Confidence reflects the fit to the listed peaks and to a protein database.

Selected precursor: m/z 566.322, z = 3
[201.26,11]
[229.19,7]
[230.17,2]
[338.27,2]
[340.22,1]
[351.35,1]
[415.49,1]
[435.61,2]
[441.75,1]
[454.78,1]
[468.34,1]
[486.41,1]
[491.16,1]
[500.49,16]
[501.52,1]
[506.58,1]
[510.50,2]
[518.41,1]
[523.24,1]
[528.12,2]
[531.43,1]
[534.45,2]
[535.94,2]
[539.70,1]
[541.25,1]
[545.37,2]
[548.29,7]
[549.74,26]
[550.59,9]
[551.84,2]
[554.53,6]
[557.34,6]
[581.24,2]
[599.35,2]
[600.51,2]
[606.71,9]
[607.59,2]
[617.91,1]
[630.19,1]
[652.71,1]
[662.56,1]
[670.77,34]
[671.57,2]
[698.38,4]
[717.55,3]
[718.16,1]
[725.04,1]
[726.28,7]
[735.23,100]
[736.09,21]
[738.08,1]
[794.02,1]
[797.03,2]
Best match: DLEQIVGLQTDKPLK - 0.99
Elemental formula: C75H129N19O25
Intensity explained: 65%
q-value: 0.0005
Observed mass: 1695.944 Da
Ion assignments:
[201.26,11] a2
[229.19,7] b2
[230.17,2] unknown
[338.27,2] unknown
[340.22,1] unknown
[351.35,1] unknown
[415.49,1] unknown
[435.61,2] unknown
[441.75,1] unknown
[454.78,1] unknown
[468.34,1] unknown
[486.41,1] unknown
[491.16,1] unknown
[500.49,16] y9 2+
[501.52,1] unknown
[506.58,1] unknown
[510.50,2] unknown
[518.41,1] unknown
[523.24,1] unknown
[528.12,2] y14 3+
[531.43,1] unknown
[534.45,2] unknown
[535.94,2] unknown
[539.70,1] unknown
[541.25,1] unknown
[545.37,2] unknown
[548.29,7] unknown
[549.74,26] y10 2+ or b10 2+
[550.59,9] unknown
[551.84,2] unknown
[554.53,6] unknown
[557.34,6] unknown
[581.24,2] unknown
[599.35,2] unknown
[600.51,2] unknown
[606.71,9] y11 2+ or b11 2+
[607.59,2] unknown
[617.91,1] unknown
[630.19,1] unknown
[652.71,1] unknown
[662.56,1] unknown
[670.77,34] b12 2+ or y12 2+
[671.57,2] unknown
[698.38,4] b6
[717.55,3] unknown
[718.16,1] unknown
[725.04,1] unknown
[726.28,7] unknown
[735.23,100] y13 2+
[736.09,21] unknown
[738.08,1] unknown
[794.02,1] unknown
[797.03,2] unknown

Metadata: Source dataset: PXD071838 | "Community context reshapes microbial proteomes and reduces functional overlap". Protease used: trypsin. Fragmentation type: CID. Fragment masses are of low resolution, good to about 0.5 m/z.